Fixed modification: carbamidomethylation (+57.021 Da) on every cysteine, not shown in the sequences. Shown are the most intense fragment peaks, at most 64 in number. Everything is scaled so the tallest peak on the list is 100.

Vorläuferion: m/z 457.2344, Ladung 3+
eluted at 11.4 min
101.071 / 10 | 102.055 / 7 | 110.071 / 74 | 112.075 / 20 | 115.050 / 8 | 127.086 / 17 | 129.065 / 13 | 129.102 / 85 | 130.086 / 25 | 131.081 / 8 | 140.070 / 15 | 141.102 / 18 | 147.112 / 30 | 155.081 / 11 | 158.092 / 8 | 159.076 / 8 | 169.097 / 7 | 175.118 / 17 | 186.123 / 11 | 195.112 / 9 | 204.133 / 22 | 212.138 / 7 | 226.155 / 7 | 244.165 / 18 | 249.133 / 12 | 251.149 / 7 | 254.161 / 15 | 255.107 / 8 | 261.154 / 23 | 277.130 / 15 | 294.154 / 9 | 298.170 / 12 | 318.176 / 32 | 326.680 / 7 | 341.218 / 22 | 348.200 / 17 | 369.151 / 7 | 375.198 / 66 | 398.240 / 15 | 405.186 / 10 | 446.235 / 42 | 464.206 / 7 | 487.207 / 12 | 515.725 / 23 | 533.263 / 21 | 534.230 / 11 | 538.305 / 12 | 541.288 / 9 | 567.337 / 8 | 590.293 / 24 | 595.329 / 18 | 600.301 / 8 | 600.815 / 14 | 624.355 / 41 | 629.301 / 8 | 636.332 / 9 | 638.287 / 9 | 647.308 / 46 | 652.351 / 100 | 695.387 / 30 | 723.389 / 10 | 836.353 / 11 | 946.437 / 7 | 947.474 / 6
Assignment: PRVAGGGGAGGSAGGGGK (99%)
Chemical formula: C54H92N22O20
Calculated mass: 1368.6858 Da
Intensity explained: 58%
Neutral mass: 1368.681 Da
Explained peaks:
652.351,b8
129.102,y1-H2O
375.198,y5
647.308,y9
446.235,y6
624.355,a8
318.176,y4
147.112,y1
130.086,y1-NH3
590.293,y8
261.154,y3
204.133,y2
533.263,y7
595.329,b7
254.161,b2
129.065,internal AG
298.170,b7++
538.305,b6
186.123,y2-H2O
723.389,b9
101.071,internal AG-CO
115.050,internal GG
131.081,y3++
567.337,a7
629.301,y9-H2O
159.076,internal SA
326.680,b8++
946.437,y14

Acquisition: Experimental condition: run type: standard. Which fragmentation method? HCD. These are synthetic peptides, not a digest.